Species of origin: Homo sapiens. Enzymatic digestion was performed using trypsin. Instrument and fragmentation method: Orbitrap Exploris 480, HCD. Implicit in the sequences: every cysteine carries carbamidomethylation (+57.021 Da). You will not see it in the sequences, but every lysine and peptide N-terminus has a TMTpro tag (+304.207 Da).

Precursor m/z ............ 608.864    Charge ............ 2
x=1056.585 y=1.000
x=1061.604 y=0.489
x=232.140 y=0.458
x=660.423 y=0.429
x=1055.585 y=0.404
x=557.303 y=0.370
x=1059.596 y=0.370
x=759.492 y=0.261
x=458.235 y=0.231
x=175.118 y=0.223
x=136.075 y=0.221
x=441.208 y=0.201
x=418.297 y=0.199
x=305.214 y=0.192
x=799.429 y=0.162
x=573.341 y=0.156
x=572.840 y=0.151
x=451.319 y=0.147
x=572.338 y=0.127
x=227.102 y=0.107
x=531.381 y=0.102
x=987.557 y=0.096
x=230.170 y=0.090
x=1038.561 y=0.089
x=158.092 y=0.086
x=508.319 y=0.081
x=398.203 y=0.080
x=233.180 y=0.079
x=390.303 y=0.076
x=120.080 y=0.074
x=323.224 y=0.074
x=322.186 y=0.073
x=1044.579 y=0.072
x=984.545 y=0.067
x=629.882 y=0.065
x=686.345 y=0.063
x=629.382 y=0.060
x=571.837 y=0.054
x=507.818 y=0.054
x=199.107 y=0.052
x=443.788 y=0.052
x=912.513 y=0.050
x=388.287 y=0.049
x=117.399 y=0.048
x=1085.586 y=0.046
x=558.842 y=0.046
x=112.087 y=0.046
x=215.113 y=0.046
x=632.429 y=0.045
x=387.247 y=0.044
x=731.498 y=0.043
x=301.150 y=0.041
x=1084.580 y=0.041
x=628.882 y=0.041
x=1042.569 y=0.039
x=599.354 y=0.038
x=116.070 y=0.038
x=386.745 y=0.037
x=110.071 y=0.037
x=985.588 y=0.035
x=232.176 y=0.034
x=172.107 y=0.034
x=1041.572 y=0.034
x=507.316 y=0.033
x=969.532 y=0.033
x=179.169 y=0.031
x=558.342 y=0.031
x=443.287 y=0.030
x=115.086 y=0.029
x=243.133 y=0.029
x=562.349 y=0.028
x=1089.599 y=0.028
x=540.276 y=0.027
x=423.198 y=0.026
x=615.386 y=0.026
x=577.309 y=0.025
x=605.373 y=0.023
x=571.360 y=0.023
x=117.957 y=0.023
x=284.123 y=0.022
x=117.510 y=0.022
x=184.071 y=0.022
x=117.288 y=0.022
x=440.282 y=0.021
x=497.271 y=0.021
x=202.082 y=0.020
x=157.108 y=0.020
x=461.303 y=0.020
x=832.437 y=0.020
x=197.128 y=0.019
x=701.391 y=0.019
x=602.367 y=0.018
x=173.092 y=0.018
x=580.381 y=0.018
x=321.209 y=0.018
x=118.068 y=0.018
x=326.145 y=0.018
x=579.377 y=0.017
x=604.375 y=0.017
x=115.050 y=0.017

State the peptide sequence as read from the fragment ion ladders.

From precursor m/z 608.864 and charge 2+, the neutral mass comes to 1215.713 Da.

The y ladder begins at 19.018 (water plus a proton) and is read from the C-terminus:
y1 175.118: +156.100 = R
y2 232.140: +57.022 = G
y4 458.235: +226.095 = a gap consistent with E + P
y5 557.303: +99.068 = V
y6 686.345: +129.042 = E
y7 799.429: +113.084 = L/I
Last y -> MH+ (whole peptide): 417.29 = L/I with the terminal +304.21

b ions: N-terminus first, starting mass one proton (1.007):
b1 418.297: +417.290 = L/I with the terminal +304.21
b2 531.381: +113.084 = L/I
b3 660.423: +129.042 = E
b4 759.492: +99.069 = V
b6 985.588: +226.096 = a gap consistent with E + P
MH+ minus water minus the last b ion: 213.12 = a gap consistent with G + R, or N + V

These singly charged ions give only part of the sequence: LLEV[226.096 Da]GR. L is written for L/I.

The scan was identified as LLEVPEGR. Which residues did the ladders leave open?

226.096: PE, 226.095 by calculation
The whole peptide comes to 1215.715 Da, against 1215.713 measured.

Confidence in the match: firm, 98%
Peak assignments: 112.087 [R-17 immonium], 157.108 [y1-18], 158.092 [y1-17], 175.118 [y1], 215.113 [y2-17], 232.140 [y2], 284.123 [internal PEG], 305.214 [tag ion], 390.303 [a1], 418.297 [b1], 441.208 [y4-17], 458.235 [y4], 531.381 [b2], 540.276 [y5-17], 557.303 [y5], 632.429 [a3], 660.423 [b3], 686.345 [y6], 731.498 [a4], 759.492 [b4], 799.429 [y7], 985.588 [b6]